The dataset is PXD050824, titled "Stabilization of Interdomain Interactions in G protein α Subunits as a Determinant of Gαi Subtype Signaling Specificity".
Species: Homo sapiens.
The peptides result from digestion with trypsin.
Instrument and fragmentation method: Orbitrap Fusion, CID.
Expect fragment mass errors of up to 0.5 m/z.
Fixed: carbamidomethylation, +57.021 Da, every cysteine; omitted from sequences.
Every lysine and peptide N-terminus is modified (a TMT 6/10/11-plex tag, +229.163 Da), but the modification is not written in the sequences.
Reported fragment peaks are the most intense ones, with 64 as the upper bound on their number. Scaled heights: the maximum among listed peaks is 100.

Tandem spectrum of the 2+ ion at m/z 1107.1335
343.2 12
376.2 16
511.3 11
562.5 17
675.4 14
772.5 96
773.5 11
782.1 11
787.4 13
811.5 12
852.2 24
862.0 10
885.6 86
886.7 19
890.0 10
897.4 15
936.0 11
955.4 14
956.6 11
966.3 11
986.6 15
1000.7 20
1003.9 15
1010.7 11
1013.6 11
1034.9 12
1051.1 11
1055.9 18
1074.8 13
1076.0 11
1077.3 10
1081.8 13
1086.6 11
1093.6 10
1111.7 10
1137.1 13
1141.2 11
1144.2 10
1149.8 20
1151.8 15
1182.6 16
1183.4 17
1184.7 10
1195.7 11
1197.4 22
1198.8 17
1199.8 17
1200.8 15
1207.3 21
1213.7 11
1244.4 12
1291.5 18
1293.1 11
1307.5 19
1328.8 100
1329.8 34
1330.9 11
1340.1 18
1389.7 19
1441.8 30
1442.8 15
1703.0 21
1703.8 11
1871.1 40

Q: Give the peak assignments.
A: y1 +K at 376.2; y2 +W at 562.5; y3 +L at 675.4; y4 +P at 772.5; y5 +L at 885.6; y6 +D at 1000.7; y9 +ESL at 1329.8; y12 +PFE at 1703.0; y12++ at 852.2; y14 +PA at 1871.1; y14++ at 936.0; b1 +L at 343.2; b3 +PA at 511.3; b7 at 1013.6; b9 +SL at 1213.7; b10 +D at 1328.8; b11 +L at 1441.8; b9-H2O at 1195.7; y4 13C at 773.5; y5 13C at 886.7; y9 13C at 1330.9; b11 13C at 1442.8

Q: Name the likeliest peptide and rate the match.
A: LPAPFEESLDLPLWK (confidence 99%)

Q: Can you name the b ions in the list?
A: b1, b3, b7, b9, b10 and b11.

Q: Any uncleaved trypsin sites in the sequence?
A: The peptide contains none.

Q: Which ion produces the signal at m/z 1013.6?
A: m/z 1013.6 is identified as b7, representing the first 7 residues (LPAPFEE), charge 1+.

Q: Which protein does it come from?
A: Protein mono-ADP-ribosyltransferase PARP14 (PARP14, Q460N5), residues 318 to 332.